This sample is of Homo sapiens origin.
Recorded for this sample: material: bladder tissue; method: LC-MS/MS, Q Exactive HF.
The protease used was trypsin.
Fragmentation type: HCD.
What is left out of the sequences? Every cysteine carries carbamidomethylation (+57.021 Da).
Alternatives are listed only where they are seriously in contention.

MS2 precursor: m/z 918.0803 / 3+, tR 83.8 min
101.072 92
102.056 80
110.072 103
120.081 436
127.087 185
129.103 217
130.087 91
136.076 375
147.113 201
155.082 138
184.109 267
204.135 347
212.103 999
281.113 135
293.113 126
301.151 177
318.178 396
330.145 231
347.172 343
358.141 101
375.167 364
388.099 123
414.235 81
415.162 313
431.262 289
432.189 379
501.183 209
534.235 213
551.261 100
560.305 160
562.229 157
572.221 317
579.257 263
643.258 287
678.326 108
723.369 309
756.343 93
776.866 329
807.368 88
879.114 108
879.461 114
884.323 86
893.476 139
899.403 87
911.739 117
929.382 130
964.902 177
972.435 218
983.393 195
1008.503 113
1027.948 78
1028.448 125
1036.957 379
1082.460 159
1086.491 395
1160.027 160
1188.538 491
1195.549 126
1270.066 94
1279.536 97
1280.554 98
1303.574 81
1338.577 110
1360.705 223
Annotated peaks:
y1: 147.11
y2: 204.14
y3: 318.18
y4: 431.26
y5: 560.31
y6: 723.37
y8: 893.48
y9: 1008.50
y14++: 776.87
y17++: 972.44
y18++: 1036.96
y19++: 1086.49
y20++: 1160.03
y21++: 1188.54
y22++: 1270.07
y1-H2O: 129.10
y1-NH3: 130.09
y3-NH3: 301.15
y4-NH3: 414.24
y18-H2O++: 1027.95
y18-NH3++: 1028.45
internal YE: 293.11
immonium E: 102.06
immonium F: 120.08
immonium Y: 136.08
ID: [+42.0106]-NGYGFVEFEDSRDADDAVYELNGK
Confidence in the match: 90%
Molecular formula: C120H170N30O45
Error: +9.2 ppm
Cleavages seen: 15 of 23
Residues the ladder does not order: N1-G2, F8-D10, S11-D15, A17-V18